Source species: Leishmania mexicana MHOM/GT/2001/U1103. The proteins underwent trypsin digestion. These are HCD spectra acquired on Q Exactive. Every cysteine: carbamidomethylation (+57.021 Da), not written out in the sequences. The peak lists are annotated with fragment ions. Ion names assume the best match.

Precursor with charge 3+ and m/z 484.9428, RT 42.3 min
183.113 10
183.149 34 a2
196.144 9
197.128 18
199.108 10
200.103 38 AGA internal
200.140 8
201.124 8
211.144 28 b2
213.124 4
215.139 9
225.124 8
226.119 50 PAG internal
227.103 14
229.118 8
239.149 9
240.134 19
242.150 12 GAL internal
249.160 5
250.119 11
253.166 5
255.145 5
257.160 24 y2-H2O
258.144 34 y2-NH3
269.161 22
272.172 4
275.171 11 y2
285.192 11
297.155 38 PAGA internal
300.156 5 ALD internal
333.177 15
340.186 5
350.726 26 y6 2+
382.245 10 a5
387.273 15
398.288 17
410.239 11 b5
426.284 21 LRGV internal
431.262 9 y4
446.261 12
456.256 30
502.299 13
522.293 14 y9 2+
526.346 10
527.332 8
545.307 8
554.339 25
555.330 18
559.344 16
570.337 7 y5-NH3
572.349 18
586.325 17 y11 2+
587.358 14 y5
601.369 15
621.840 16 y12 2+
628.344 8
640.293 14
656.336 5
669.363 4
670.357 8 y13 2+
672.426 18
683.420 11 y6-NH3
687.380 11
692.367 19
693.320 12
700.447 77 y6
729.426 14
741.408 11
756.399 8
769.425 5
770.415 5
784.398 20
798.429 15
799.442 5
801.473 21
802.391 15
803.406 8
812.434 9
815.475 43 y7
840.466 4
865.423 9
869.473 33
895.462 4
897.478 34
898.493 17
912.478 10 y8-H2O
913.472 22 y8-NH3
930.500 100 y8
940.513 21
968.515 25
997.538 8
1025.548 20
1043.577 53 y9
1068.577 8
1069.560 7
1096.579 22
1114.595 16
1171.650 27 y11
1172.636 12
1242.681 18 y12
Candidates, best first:
1) LPAGALDDLRGVQK: 0.99
Modifications: none
Elemental formula: C63H109N19O20
Intensity explained: 47%
Backbone bonds with an ion: 10 of 13
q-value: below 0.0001
Source protein: Calponin-homology (CH) domain-containing protein (LMXM_14_0100, E9APK4)
Position in protein: 665-678
Organism: Leishmania mexicana
Observed mass: 1451.807 Da